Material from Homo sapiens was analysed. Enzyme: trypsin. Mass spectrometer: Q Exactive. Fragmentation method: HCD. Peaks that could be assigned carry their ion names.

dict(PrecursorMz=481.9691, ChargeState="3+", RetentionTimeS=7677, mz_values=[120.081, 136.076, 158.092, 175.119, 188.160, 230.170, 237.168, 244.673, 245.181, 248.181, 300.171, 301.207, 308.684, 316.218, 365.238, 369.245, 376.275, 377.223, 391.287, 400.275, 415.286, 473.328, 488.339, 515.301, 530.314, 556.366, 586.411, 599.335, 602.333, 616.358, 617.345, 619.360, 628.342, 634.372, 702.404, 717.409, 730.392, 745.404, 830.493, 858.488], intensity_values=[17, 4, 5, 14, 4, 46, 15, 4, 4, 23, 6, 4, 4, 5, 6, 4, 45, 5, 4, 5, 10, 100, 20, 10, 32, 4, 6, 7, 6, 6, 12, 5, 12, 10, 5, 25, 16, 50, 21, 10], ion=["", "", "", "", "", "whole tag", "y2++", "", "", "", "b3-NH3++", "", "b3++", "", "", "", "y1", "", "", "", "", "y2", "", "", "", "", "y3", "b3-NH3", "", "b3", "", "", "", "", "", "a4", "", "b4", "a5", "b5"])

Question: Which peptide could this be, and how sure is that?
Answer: (tmt)-ERTELLPK(tmt)
Estimated confidence: fairly high, 95%

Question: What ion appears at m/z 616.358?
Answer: Ion b3 is the peak at m/z 616.358: the first 3 residues (ERT), charge 1+.

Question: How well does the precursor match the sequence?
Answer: The computed m/z is 481.9694; the error is therefore -0.5 ppm.

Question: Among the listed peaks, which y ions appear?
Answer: y1, y2 and y3.